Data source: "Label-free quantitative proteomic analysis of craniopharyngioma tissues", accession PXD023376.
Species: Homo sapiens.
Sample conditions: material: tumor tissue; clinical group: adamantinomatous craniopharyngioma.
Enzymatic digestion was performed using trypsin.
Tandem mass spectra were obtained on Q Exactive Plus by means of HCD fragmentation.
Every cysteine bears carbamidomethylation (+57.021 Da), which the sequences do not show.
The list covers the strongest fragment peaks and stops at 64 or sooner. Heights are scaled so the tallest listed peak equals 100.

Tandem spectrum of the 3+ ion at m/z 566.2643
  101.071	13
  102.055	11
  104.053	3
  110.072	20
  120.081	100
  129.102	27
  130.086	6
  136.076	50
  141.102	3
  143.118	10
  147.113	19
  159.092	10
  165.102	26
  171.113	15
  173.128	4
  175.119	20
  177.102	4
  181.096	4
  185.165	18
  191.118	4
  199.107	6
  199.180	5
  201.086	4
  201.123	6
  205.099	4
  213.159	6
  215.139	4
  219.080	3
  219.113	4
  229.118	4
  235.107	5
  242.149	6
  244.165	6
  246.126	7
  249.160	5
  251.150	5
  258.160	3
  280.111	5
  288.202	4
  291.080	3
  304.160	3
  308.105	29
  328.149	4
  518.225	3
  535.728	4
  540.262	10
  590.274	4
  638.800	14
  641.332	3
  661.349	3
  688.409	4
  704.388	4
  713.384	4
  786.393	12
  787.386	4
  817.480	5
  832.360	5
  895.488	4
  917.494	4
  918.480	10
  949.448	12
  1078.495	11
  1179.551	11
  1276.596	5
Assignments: [(102.055, "Imm-E"), (104.053, "Imm-M"), (110.072, "Imm-H"), (120.081, "Imm-F"), (136.076, "Imm-Y"), (171.113, "internal PT-CO"), (175.119, "y1"), (181.096, "internal PT-H2O"), (199.107, "internal PT"), (251.150, "internal HI"), (280.111, "a2"), (304.160, "y2"), (308.105, "b2"), (328.149, "internal PTE"), (590.274, "y9^2+"), (638.800, "y10^2+"), (786.393, "y6"), (949.448, "y7"), (1078.495, "y8"), (1179.551, "y9"), (1276.596, "y10")]
Likeliest peptide: FCIPTEYTMHIER (secure, 99%)
Mods: only the fixed ones
Molecular formula: C75H113N19O22S2
Theoretical neutral mass: 1695.7749 Da
Mass error: -2.3 ppm
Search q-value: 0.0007
Source protein: Thyrotropin subunit beta (TSHB, P01222)
Residues: 21-33
Observed mass: 1695.771 Da
Peptide ends: one end was not made by the enzyme
Residues whose order the peaks leave open: F1-C2, T8-I11